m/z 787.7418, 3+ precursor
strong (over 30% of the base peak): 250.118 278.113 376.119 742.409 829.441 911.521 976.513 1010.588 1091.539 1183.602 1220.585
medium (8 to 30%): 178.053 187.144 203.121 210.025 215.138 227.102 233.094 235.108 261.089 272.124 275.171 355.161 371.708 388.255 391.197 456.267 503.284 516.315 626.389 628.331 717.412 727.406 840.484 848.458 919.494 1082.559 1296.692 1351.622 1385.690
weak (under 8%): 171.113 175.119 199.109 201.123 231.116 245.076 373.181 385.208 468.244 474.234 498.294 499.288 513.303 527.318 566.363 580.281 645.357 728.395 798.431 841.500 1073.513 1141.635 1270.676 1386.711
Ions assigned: 275.171 (y3 +GAK) | 388.255 (y4 +L) | 516.315 (y5 +Q) | 645.357 (y6 +E) | 742.409 (y7 +P) | 371.708 (y7++) | 829.441 (y8 +S) | 976.513 (y9 +F) | 1091.539 (y10 +D) | 1220.585 (y11 +E) | 1351.622 (y12 +M) | 272.124 (b3 +AAE) | 385.208 (b4 +L) | 513.303 (b5 +K) | 628.331 (b6 +D) | 727.406 (b7 +V) | 840.484 (b8 +L) | 911.521 (b9 +A) | 456.267 (b9++) | 1010.588 (b10 +V) | 1141.635 (b11 +M) | 1270.676 (b12 +E) | 1385.690 (b13 +D) | 201.123 (y2-NH3) | 499.288 (y5-NH3) | 171.113 (internal AV) | 199.109 (internal PE-CO) | 203.121 (internal VM-CO) | 227.102 (internal PE) | 231.116 (internal VM) | 233.094 (internal ME-CO) | 235.108 (internal FS) | 245.076 (internal ED) | 261.089 (internal ME) | 355.161 (internal PEQ) | 376.119 (internal MED) | 468.244 (internal PEQL)
Proposed sequence: AAELKDVLAVMEDFSPEQLGAK - 0.99
PTMs: none | Chemical formula: C104H169N25O35S | Monoisotopic mass: 2360.1934 Da | Precursor mass error: +4.3 ppm | Bonds covered: 17 of 21 | Measured neutral mass: 2360.204 Da

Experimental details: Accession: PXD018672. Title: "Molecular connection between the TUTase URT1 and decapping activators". The sample is from Arabidopsis thaliana. The protein sample was treated with trypsin for digestion.